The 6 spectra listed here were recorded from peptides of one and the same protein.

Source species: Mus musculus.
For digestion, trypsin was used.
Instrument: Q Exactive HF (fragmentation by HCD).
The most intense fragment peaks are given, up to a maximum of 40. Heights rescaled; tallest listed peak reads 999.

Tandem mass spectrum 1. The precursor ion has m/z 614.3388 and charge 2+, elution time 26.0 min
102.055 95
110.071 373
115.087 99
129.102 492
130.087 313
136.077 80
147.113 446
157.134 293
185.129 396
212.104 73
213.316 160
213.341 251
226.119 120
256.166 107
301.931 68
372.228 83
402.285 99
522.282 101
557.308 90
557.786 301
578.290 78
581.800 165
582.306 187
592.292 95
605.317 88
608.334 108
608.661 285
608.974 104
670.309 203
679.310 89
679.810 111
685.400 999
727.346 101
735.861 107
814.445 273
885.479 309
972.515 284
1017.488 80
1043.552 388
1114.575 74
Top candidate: IAASAEPADRVK
Chance of being right: 99%
Competing matches: none
Identified fragments:
102.055 95 imm(E)
110.071 373 ?
115.087 99 ?
129.102 492 y1-H2O
130.087 313 y1-NH3
136.077 80 ?
147.113 446 y1
157.134 293 a2
185.129 396 b2
212.104 73 ?
213.316 160 ?
213.341 251 ?
226.119 120 ?
256.166 107 b3
301.931 68 ?
372.228 83 ?
402.285 99 y3
522.282 101 y10²⁺
557.308 90 ?
557.786 301 y11²⁺
578.290 78 ?
581.800 165 ?
582.306 187 ?
592.292 95 ?
605.317 88 ?
608.334 108 ?
608.661 285 ?
608.974 104 ?
670.309 203 ?
679.310 89 ?
679.810 111 ?
685.400 999 y6
727.346 101 ?
735.861 107 ?
814.445 273 y7
885.479 309 y8
972.515 284 y9
1017.488 80 ?
1043.552 388 y10
1114.575 74 y11

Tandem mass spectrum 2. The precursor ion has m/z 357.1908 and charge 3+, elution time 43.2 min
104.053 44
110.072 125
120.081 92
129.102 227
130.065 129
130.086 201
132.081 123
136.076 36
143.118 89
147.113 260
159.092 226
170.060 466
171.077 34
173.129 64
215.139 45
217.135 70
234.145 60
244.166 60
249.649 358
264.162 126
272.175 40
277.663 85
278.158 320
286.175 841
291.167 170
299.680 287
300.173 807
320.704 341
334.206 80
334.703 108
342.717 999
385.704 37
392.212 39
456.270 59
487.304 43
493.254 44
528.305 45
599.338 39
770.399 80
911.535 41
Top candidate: WINQHLMK
Chance of being right: 90%
Competing matches: none
Identified fragments:
104.053 44 imm(M)
110.072 125 imm(H)
120.081 92 ?
129.102 227 y1-H2O
130.065 129 ?
130.086 201 y1-NH3
132.081 123 ?
136.076 36 ?
143.118 89 ?
147.113 260 y1
159.092 226 imm(W)
170.060 466 ?
171.077 34 ?
173.129 64 ?
215.139 45 ?
217.135 70 ?
234.145 60 ?
244.166 60 ?
249.649 358 ?
264.162 126 ?
272.175 40 a2
277.663 85 ?
278.158 320 y2
286.175 841 ?
291.167 170 ?
299.680 287 ?
300.173 807 b2
320.704 341 ?
334.206 80 ?
334.703 108 ?
342.717 999 ?
385.704 37 y6²⁺
392.212 39 ?
456.270 59 ?
487.304 43 ?
493.254 44 int(INQH)
528.305 45 y4
599.338 39 ?
770.399 80 y6
911.535 41 ?

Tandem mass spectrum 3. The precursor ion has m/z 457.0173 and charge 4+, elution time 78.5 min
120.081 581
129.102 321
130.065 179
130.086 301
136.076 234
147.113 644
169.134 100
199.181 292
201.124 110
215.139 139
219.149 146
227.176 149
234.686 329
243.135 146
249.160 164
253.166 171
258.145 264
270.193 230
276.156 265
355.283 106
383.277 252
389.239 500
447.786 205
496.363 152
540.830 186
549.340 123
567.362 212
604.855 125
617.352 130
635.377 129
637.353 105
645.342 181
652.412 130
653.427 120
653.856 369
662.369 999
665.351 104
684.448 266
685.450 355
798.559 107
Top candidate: LRILNQRWQDILEK
Chance of being right: 99%
Competing matches: none
Identified fragments:
120.081 581 ?
129.102 321 y1-H2O
130.065 179 ?
130.086 301 y1-NH3
136.076 234 ?
147.113 644 y1
169.134 100 ?
199.181 292 int(IL-CO)
201.124 110 ?
215.139 139 int(LE-CO)
219.149 146 ?
227.176 149 int(IL)
234.686 329 ?
243.135 146 int(LE)
249.160 164 ?
253.166 171 b2-NH3
258.145 264 y2-H2O
270.193 230 b2
276.156 265 y2
355.283 106 a3
383.277 252 b3
389.239 500 y3
447.786 205 b7²⁺
496.363 152 b4
540.830 186 b8²⁺
549.340 123 ?
567.362 212 ?
604.855 125 b9²⁺
617.352 130 y5
635.377 129 ?
637.353 105 ?
645.342 181 ?
652.412 130 ?
653.427 120 ?
653.856 369 b10-NH3²⁺
662.369 999 b10²⁺
665.351 104 y10²⁺
684.448 266 ?
685.450 355 ?
798.559 107 ?

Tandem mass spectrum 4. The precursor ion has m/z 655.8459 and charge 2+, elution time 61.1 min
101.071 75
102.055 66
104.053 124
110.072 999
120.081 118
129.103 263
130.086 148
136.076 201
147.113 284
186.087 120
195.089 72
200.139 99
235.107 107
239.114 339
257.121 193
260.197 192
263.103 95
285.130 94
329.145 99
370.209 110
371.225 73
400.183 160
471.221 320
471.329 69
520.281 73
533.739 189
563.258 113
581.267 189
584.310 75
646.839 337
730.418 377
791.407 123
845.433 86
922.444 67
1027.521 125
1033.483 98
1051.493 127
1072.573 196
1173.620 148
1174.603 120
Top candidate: HTVQDPLMELK
Chance of being right: 99%
Competing matches: none
Identified fragments:
101.071 75 imm(Q)
102.055 66 imm(E)
104.053 124 imm(M)
110.072 999 imm(H)
120.081 118 ?
129.103 263 y1-H2O
130.086 148 y1-NH3
136.076 201 ?
147.113 284 y1
186.087 120 ?
195.089 72 ?
200.139 99 ?
235.107 107 ?
239.114 339 b2
257.121 193 ?
260.197 192 y2
263.103 95 ?
285.130 94 ?
329.145 99 ?
370.209 110 ?
371.225 73 y3-H2O
400.183 160 ?
471.221 320 ?
471.329 69 ?
520.281 73 y4
533.739 189 ?
563.258 113 b5-H2O
581.267 189 b5
584.310 75 int(PLMEL)
646.839 337 p-H2O²⁺
730.418 377 y6
791.407 123 b7
845.433 86 ?
922.444 67 b8
1027.521 125 ?
1033.483 98 b9-H2O
1051.493 127 b9
1072.573 196 y9
1173.620 148 y10
1174.603 120 ?

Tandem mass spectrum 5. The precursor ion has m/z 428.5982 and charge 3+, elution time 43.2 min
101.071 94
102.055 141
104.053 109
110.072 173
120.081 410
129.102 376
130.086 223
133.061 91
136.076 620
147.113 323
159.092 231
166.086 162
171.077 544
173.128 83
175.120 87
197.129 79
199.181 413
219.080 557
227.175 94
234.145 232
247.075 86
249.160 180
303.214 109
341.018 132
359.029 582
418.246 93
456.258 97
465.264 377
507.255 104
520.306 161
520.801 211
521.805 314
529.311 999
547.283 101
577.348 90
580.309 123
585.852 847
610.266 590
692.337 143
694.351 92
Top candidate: LLQRLLEDRK
Chance of being right: 99%
Competing matches: none
Identified fragments:
101.071 94 imm(Q)
102.055 141 imm(E)
104.053 109 ?
110.072 173 ?
120.081 410 ?
129.102 376 y1-H2O
130.086 223 y1-NH3
133.061 91 ?
136.076 620 ?
147.113 323 y1
159.092 231 ?
166.086 162 ?
171.077 544 ?
173.128 83 ?
175.120 87 ?
197.129 79 ?
199.181 413 a2
219.080 557 ?
227.175 94 b2
234.145 232 ?
247.075 86 ?
249.160 180 ?
303.214 109 y2
341.018 132 ?
359.029 582 ?
418.246 93 y3
456.258 97 ?
465.264 377 ?
507.255 104 ?
520.306 161 y8-H2O²⁺
520.801 211 y8-NH3²⁺
521.805 314 ?
529.311 999 y8²⁺
547.283 101 y4
577.348 90 ?
580.309 123 ?
585.852 847 y9²⁺
610.266 590 ?
692.337 143 ?
694.351 92 ?

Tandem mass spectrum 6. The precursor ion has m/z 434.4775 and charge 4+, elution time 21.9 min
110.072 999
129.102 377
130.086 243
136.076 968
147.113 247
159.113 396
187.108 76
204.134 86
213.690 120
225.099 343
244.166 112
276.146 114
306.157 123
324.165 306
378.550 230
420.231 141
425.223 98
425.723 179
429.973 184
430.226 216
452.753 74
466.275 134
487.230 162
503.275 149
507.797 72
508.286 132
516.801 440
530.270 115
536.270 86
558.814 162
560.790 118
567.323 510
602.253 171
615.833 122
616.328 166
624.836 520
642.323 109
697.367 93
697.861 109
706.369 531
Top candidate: HSVYDTTNRTGRSLK
Chance of being right: 99%
Competing matches: none
Identified fragments:
110.072 999 imm(H)
129.102 377 y1-H2O
130.086 243 y1-NH3
136.076 968 imm(Y)
147.113 247 y1
159.113 396 int(SV-CO)
187.108 76 int(SV)
204.134 86 ?
213.690 120 ?
225.099 343 b2
244.166 112 ?
276.146 114 ?
306.157 123 b3-H2O
324.165 306 b3
378.550 230 y10³⁺
420.231 141 ?
425.223 98 ?
425.723 179 ?
429.973 184 p-H2O⁴⁺
430.226 216 p-NH3⁴⁺
452.753 74 ?
466.275 134 y8²⁺
487.230 162 b4
503.275 149 ?
507.797 72 y9-H2O²⁺
508.286 132 y9-NH3²⁺
516.801 440 y9²⁺
530.270 115 b14³⁺
536.270 86 ?
558.814 162 y10-NH3²⁺
560.790 118 ?
567.323 510 y10²⁺
602.253 171 b5
615.833 122 y11-H2O²⁺
616.328 166 y11-NH3²⁺
624.836 520 y11²⁺
642.323 109 ?
697.367 93 y12-H2O²⁺
697.861 109 y12-NH3²⁺
706.369 531 y12²⁺

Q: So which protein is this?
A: Dystonin (Dst, Q91ZU6).